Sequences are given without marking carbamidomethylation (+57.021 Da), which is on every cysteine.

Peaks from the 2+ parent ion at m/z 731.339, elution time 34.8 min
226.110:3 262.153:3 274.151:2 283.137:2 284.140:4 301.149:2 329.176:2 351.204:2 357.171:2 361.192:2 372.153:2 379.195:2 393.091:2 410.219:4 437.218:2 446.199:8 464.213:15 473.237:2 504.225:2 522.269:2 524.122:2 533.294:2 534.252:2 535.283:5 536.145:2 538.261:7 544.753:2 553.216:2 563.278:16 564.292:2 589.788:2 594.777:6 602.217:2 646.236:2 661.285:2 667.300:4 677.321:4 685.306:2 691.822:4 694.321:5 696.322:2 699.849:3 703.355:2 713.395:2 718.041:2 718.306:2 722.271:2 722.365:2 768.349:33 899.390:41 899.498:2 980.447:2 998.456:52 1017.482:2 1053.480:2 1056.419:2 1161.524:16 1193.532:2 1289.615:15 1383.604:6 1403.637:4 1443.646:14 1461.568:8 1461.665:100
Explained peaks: y2 262.153, b3-18 283.137, b3 301.149, b4-18 446.199, b4 464.213, int KYVM 522.269, a5 535.283, y4 538.261, b5 563.278, y5 667.300, b6 694.321, y6 768.349, y7 899.390, y8-18 980.447, y8 998.456, y9 1161.524, y10 1289.615, precursor 1461.665
Matches:
#1 GDKYVMTEEFSR (0.99)
Mods: none; Monoisotopic mass: 1460.6606 Da; Residues whose order the peaks leave open: G1-D2, E9-F10, S11-R12

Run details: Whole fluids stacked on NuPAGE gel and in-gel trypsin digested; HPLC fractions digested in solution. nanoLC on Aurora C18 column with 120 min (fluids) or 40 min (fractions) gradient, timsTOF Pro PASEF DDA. The proteins underwent trypsin digestion. MS/MS acquired on timsTOF Pro.